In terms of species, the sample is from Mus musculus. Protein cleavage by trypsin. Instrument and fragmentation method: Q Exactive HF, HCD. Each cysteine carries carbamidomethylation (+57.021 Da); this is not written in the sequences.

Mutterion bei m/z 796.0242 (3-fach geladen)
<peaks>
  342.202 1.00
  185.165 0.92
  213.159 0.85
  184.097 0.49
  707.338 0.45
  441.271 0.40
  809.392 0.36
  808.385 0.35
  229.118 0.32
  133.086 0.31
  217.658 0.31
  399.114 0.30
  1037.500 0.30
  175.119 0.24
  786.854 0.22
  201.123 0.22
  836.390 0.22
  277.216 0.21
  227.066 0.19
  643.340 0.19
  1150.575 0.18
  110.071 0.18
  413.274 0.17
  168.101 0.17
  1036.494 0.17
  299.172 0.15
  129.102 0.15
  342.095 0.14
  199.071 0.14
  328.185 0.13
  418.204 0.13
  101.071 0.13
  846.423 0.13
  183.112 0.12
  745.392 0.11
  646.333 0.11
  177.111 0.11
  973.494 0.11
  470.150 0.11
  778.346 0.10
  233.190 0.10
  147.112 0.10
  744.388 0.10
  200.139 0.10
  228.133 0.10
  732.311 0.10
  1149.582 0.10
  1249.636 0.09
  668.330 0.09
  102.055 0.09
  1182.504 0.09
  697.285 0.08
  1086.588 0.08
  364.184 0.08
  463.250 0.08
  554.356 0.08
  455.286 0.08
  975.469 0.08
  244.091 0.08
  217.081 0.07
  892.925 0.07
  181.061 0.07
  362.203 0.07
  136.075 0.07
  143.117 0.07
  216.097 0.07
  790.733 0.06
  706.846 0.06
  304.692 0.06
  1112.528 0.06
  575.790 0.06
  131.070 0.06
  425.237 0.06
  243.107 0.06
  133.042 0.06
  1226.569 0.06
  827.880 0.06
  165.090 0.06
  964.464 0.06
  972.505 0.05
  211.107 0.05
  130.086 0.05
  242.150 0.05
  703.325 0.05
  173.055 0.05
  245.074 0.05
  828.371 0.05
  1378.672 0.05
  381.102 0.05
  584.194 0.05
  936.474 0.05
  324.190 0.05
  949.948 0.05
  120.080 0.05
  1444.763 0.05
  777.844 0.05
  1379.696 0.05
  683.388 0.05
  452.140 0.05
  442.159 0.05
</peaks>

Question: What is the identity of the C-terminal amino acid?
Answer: Arginine, i.e. R.

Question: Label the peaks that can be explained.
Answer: a(1) = 102.055 | imm H = 110.071 | imm C(cam) = 133.042 | y(1) = 175.119 | a(2) = 217.081 | b(2)-H2O = 227.066 | b(2) = 245.074 | b(3)-H2O = 342.095 | b(4)-H2O = 399.114 | y(4) = 418.204 | b(5)-H2O = 470.150 | b(6)-H2O = 584.194 | b(7)-H2O = 697.285 | y(12)++ = 706.846 | y(13)-H2O++ = 777.844 | y(13)-NH3++ = 778.346 | y(13)++ = 786.854 | y(14)-NH3++ = 827.880 | y(14)++ = 836.390 | y(7) = 846.423 | y(15)++ = 892.925 | y(16)++ = 949.948 | y(8) = 975.469 | y(9) = 1112.528 | y(10) = 1226.569

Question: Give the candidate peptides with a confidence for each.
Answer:
  EDDGANIVCSVNHESLK(+100.02)GADR (prob. 0.99)